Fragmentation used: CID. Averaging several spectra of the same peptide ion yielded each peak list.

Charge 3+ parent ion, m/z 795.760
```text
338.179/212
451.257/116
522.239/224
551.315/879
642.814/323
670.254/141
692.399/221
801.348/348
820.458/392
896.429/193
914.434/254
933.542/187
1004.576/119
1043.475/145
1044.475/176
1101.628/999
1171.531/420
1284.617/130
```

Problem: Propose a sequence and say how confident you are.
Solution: ELDSQDLLEQLPALQQLLYR (prob. 99%)

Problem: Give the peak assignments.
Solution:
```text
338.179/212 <y2>
451.257/116 <y3>
522.239/224 <?>
551.315/879 <y9++>
642.814/323 <?>
670.254/141 <b6-H2O>
692.399/221 <y5>
801.348/348 <b7>
820.458/392 <y6>
896.429/193 <b8-H2O>
914.434/254 <b8>
933.542/187 <y7>
1004.576/119 <y8>
1043.475/145 <b9>
1044.475/176 <b9 iso1>
1101.628/999 <y9>
1171.531/420 <b10>
1284.617/130 <b11>
```

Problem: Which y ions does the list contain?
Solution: y2, y3, y5, y6, y7, y8 and y9.

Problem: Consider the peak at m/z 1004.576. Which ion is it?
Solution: m/z 1004.576 is assigned as y8, that is, the last 8 residues (ALQQLLYR), charge 1+.

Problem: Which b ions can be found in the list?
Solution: b7, b8, b9, b10 and b11.